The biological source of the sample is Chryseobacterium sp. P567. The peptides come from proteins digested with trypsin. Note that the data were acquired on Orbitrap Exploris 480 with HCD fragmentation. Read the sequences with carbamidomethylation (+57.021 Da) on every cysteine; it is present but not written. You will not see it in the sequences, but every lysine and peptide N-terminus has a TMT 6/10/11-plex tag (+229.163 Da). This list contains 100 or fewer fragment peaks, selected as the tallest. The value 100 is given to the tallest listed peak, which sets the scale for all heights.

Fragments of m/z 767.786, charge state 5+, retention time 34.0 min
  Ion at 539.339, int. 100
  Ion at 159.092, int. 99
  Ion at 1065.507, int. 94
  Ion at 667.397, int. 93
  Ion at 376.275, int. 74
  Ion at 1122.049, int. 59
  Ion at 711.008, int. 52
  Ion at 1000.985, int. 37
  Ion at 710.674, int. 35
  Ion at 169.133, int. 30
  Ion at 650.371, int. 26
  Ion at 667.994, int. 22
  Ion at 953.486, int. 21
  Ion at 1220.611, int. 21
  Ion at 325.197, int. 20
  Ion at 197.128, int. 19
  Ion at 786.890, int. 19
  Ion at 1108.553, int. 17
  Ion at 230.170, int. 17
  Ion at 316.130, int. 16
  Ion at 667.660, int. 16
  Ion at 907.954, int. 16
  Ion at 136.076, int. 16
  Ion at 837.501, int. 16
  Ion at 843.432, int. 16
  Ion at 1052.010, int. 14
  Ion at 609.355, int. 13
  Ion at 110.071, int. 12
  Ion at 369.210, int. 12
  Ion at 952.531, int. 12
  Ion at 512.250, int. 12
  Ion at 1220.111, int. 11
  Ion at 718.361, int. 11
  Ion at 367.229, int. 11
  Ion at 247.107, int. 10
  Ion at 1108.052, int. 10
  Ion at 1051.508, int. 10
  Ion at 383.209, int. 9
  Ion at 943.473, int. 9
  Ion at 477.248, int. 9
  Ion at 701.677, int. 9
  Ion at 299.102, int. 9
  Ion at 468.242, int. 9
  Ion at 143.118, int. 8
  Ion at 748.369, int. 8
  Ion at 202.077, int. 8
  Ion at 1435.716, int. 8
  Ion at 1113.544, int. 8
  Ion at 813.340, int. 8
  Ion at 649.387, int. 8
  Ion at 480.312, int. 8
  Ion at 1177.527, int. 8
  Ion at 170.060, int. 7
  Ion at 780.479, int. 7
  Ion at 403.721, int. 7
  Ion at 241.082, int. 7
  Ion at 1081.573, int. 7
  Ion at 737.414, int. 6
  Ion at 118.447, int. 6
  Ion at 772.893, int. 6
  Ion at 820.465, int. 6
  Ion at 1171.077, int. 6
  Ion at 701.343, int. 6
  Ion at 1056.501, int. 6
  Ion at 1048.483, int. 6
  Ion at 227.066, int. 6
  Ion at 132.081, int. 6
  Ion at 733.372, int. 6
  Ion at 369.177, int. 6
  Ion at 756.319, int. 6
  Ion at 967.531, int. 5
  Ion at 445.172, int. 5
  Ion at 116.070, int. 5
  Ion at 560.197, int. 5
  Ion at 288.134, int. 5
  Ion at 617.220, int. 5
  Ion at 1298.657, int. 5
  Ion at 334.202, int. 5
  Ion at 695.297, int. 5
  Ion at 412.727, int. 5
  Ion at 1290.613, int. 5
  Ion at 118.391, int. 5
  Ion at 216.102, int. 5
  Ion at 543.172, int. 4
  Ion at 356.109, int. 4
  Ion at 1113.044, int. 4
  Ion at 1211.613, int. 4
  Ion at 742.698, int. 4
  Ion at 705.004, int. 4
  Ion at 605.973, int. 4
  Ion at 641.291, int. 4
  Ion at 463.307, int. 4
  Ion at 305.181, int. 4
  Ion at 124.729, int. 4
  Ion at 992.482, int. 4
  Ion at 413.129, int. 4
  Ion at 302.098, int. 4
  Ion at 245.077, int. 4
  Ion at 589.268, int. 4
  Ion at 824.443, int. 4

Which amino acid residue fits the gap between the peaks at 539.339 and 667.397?
Taking the difference yields 128.058, in agreement with glutamine (Q), residue mass 128.059.

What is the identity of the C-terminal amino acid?
Lysine, written K.

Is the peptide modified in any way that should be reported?
No, none.

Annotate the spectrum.
376.275 y1, 539.339 y2, 667.397 y3, 334.202 y3++, 780.479 y4, 837.501 y5, 952.531 y6, 1081.573 y7, 367.229 b1, 480.312 b2, 609.355 b3, 305.181 b3++, 737.414 b4, 369.210 b4++, 824.443 b5, 412.727 b5++, 953.486 b6, 477.248 b6++, 1298.657 b9, 1435.716 b10, 718.361 b10++, 786.890 b11++, 843.432 b12++, 907.954 b13++, 943.473 b14++, 1000.985 b15++, 667.660 b15+++, 1065.507 b16++, 710.674 b16+++, 1122.049 b17++, 748.369 b17+++, 1220.111 b19++, 649.387 y3-H2O, 650.371 y3-NH3, 403.721 b5-H2O++, 468.242 b6-H2O++, 992.482 b15-NH3++, 1056.501 b16-H2O++, 1113.044 b17-H2O++, 1113.544 b17-NH3++, 169.133 int PV-CO, 197.128 int PV, 227.066 int DE-H2O, 245.077 int DE, 288.134 int WE-CO, 302.098 int EDG, 316.130 int WE, 383.209 int PVW, 445.172 int WEE, 512.250 int PVWE, 560.197 int WEED, 641.291 int PVWEE, 756.319 int PVWEED, 110.071 imm(H), 136.076 imm(Y), 159.092 imm(W), 230.170 whole tag, 667.994 b15+++ isotope, 711.008 b16+++ isotope, 1220.611 b19++ isotope

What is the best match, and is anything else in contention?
{"HLEQSEPTFHHIEADEIPVWEEDGIQYK": 0.99}

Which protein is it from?
Pirin family protein (EU348_15325, A0A411DQ71, Chryseobacterium indologenes), residues 128 to 155 (shared; other genes: 2).

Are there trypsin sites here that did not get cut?
The peptide contains none.

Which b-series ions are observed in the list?
b1, b2, b3, b4, b5, b6, b9, b10, b11, b12, b13, b14, b15, b16, b17 and b19.

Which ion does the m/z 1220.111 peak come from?
mz=1220.111; ion=b19++; description=the first 19 residues (HLEQSEPTFHHIEADEIPV), charge 2+